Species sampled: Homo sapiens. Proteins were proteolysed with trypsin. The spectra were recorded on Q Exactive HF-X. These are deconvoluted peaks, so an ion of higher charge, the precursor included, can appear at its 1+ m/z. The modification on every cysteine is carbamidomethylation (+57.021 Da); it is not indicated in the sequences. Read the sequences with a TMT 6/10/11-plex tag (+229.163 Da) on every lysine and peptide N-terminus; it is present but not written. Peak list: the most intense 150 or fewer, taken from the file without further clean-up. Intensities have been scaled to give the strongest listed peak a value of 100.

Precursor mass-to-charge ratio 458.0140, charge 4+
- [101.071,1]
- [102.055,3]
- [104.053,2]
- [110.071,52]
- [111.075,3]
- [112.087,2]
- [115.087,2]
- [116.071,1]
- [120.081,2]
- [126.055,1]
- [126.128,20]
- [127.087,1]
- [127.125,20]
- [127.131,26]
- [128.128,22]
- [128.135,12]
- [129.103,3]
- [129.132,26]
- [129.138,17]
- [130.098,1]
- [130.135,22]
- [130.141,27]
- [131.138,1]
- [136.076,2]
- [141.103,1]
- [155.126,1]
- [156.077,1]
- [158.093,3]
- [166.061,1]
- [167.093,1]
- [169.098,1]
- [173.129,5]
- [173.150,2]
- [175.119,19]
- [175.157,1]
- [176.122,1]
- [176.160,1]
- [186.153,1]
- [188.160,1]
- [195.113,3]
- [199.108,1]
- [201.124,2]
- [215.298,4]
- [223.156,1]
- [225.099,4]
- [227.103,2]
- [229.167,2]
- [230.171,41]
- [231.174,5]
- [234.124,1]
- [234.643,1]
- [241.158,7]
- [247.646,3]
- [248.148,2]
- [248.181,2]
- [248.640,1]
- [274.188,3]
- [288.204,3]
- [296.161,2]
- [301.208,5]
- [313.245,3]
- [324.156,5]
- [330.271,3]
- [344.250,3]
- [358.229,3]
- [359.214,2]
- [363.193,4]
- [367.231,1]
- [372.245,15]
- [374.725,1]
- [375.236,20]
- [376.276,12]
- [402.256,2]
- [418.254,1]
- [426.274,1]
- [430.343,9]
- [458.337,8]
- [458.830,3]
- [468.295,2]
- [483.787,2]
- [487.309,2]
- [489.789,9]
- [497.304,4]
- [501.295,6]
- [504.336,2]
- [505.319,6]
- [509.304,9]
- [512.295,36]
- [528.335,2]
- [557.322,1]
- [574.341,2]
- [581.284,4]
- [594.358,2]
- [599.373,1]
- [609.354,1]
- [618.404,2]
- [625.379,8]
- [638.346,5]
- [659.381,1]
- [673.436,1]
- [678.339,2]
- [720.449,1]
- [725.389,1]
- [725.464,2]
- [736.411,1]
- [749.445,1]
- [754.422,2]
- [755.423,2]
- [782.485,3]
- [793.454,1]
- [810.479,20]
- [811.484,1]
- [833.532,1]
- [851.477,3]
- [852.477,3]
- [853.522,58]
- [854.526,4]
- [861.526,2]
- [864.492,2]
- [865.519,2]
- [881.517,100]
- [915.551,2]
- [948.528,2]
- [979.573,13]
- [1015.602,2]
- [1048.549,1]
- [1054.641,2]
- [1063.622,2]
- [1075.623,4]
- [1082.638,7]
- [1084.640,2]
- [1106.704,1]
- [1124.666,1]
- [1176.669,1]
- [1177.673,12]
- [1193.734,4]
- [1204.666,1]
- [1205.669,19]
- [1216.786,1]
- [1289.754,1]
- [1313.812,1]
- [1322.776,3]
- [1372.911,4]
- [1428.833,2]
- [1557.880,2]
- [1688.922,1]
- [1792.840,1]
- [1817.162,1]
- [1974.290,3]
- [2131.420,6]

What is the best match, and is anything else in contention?
QRPAAGAPPELHSLR, almost certain, 99%

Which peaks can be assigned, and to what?
101.07 [Imm-Q] | 102.06 [Imm-E] | 110.07 [Imm-H] | 111.08 [Imm-H M+1] | 112.09 [Imm-R-NH3] | 126.13 [reporter ion] | 127.13 [reporter ion] | 127.13 [reporter ion] | 128.13 [reporter ion] | 128.14 [reporter ion] | 129.13 [reporter ion] | 129.14 [reporter ion] | 130.14 [reporter ion] | 130.14 [reporter ion] | 131.14 [reporter ion] | 141.10 [int(PA-CO)] | 158.09 [y1-NH3] | 169.10 [int(PA)] | 173.13 [int(SL-CO)] | 175.12 [y1] | 176.12 [y1 M+1] | 195.11 [int(PP)] | 199.11 [int(PE-CO)] | 201.12 [int(SL)] | 225.10 [int(HS)] | 227.10 [int(PE)] | 230.17 [tag ion] | 231.17 [tag ion M+1] | 247.65 [y4-H2O^2] | 248.15 [y4-H2O^2 M+1] | 288.20 [y2] | 324.16 [int(PPE)] | 358.23 [b1] | 375.24 [y3] | 489.79 [b8^2] | 497.30 [b2-NH3] | 512.30 [y4] | 594.36 [b3-NH3] | 625.38 [y5] | 659.38 [b11^2] | 736.41 [y14^2] | 754.42 [y6] | 782.49 [a6] | 793.45 [b6-NH3] | 810.48 [b6] | 811.48 [b6 M+1] | 851.48 [y7] | 852.48 [y7 M+1] | 853.52 [a7] | 854.53 [a7 M+1] | 864.49 [b7-NH3] | 881.52 [b7] | 948.53 [y8] | 1075.62 [b9] | 1176.67 [a10] | 1204.67 [b10]

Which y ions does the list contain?
y1, y2, y3, y4, y5, y6, y7, y8 and y14.